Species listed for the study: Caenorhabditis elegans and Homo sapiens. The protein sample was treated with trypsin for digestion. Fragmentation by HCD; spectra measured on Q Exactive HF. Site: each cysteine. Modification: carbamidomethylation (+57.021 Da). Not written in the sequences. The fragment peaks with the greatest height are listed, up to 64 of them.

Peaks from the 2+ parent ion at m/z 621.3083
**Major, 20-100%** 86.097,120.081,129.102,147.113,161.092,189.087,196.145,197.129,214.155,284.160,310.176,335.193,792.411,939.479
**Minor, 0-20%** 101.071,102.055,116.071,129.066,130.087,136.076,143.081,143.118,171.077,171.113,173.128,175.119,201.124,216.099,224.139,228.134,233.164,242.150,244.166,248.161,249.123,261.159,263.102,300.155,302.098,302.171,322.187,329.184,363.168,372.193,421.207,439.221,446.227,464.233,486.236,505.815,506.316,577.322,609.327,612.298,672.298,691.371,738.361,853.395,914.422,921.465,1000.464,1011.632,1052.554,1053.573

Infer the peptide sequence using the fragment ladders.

For the precursor at m/z 621.3083 in charge state 2+, the neutral mass is 1240.602 Da.

The y series goes from the C-terminus, and its starting value is water plus a proton (19.018):
y1 147.113: +128.095 = K
y2 310.176: +163.063 = Y
y3 439.221: +129.045 = E
y5 609.327: +170.106 = possibly A + V, or G + L/I
y6 738.361: +129.034 = E
y7 853.395: +115.034 = D
y8 1000.464: +147.069 = F
From the final y ion to the full peptide (MH+): 241.15 = possibly L/I + Q

What the steps support is <241.15>FDE<170.106>EYK; they leave the rest open.

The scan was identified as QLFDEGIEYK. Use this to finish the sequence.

QL accounts for the 241.15 gap (calc. 241.143).
GI accounts for the 170.106 gap (calc. 170.106).
Its calculated mass is 1240.598 Da, and the precursor gives 1240.602.

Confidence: 0.99
Fragment annotation: 147.11 [y1]; 310.18 [y2]; 439.22 [y3]; 609.33 [y5]; 738.36 [y6]; 853.40 [y7]; 1000.46 [y8]; 242.15 [b2]; 129.10 [y1-H2O]; 130.09 [y1-NH3]; 421.21 [y3-H2O]; 224.14 [b2-H2O]; 372.19 [b3-NH3]; 486.24 [b4-H2O]; 672.30 [b6-H2O]; 914.42 [b8-H2O]; 101.07 [a1]; 214.16 [a2]; 612.30 [p-H2O²⁺]; 143.12 [GI-CO internal]; 171.11 [GI internal]; 233.16 [LF-CO internal]; 261.16 [LF internal]; 263.10 [FD internal]; 300.16 [EGI internal]; 302.10 [DEG internal]; 86.10 [imm(L/I)]; 102.06 [imm(E)]; 120.08 [imm(F)]; 136.08 [imm(Y)]